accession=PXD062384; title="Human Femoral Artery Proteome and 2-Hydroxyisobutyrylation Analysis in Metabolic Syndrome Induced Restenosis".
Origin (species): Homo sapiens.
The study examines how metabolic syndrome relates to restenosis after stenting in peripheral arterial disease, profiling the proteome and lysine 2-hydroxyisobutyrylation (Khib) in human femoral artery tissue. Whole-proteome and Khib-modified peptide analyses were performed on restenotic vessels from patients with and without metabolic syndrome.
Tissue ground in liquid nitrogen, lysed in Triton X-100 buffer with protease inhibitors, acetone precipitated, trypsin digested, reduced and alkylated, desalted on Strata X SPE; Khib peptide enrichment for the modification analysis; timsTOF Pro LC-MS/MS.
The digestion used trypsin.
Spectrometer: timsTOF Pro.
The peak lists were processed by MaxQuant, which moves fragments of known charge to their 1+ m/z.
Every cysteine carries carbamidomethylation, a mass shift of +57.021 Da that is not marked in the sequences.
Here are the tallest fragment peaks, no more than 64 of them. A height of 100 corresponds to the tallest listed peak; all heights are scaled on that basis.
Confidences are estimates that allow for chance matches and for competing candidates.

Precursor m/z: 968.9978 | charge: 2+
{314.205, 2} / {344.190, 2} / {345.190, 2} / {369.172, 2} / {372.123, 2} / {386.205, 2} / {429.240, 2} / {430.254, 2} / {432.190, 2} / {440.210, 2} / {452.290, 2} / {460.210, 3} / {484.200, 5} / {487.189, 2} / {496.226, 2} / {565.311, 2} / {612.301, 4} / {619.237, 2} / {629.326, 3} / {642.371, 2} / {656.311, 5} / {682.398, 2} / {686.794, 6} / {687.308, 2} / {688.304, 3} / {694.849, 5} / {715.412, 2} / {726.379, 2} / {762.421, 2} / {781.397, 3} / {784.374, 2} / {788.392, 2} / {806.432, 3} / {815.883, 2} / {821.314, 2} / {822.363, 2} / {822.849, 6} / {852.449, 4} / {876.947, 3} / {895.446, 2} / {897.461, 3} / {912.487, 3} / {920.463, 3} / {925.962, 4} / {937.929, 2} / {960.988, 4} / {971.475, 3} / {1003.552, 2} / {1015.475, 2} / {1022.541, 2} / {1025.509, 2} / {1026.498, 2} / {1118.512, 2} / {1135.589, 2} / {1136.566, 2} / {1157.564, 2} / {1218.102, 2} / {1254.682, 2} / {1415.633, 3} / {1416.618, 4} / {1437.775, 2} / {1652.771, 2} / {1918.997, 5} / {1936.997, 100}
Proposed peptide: DGLNTKPSQVLQGVWASH (prob. 80%)
Marked peaks:
mz,ion
656.311,y6
784.374,y7
897.461,y8
629.326,b6
726.379,b7
1437.775,b14
484.200,b5-NH3
612.301,b6-NH3
1936.997,precursor